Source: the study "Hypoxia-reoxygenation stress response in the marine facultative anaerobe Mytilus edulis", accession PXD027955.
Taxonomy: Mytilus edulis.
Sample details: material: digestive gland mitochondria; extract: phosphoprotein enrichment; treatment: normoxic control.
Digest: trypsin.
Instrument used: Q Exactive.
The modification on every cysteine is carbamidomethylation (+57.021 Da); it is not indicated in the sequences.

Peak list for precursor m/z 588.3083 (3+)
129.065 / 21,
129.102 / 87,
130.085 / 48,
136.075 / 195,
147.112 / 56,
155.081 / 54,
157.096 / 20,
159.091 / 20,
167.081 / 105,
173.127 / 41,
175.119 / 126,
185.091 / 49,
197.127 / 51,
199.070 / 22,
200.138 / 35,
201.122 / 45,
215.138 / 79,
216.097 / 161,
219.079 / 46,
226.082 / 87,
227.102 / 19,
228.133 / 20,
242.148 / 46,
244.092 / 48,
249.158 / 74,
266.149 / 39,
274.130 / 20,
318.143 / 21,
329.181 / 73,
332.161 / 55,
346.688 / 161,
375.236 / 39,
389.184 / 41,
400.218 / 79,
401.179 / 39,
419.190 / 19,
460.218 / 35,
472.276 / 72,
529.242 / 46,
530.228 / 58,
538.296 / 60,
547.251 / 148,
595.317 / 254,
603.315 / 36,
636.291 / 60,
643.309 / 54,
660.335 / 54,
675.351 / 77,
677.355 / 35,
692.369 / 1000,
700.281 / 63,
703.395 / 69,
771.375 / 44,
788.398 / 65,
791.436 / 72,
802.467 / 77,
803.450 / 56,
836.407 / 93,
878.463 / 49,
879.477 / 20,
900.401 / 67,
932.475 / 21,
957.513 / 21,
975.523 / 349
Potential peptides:
#1 TNLAM(ox)LQPSVPGYTVR 0.99
Mods: oxidation on M5
Theoretical neutral mass: 1761.9084 Da
Stretches of unproven order: T1-N2, T14-V15
Peaks accounted for:
| m/z | ion |
|---|---|
| 175.119 | y1+ |
| 375.236 | y3+ |
| 538.296 | y4+ |
| 595.317 | y5+ |
| 692.369 | y6+ |
| 346.688 | y6++ |
| 791.436 | y7+ |
| 878.463 | y8+ |
| 975.523 | y9+ |
| 216.097 | b2+ |
| 329.181 | b3+ |
| 400.218 | b4+ |
| 547.251 | b5+ |
| 660.335 | b6+ |
| 788.398 | b7+ |
| 957.513 | y9-H2O+ |
| 199.070 | b2-NH3+ |
| 529.242 | b5-H2O+ |
| 530.228 | b5-NH3+ |
| 643.309 | b6-NH3+ |
| 155.081 | int. PG |
| 157.096 | int. PS-CO |
| 167.081 | int. PS-H2O |
| 173.127 | int. TV-CO |
| 185.091 | int. PS |
| 197.127 | int. VP |
| 200.138 | int. NL-CO |
| 201.122 | int. TV |
| 219.079 | int. AM(ox) |
| 228.133 | int. NL |
| 242.148 | int. LQ |
| 318.143 | int. PGY |
| 332.161 | int. LAM(ox) |
| 389.184 | int. M(ox)LQ |
| 419.190 | int. PGYT |
| 460.218 | int. AM(ox)LQ |
| 136.075 | Y immonium |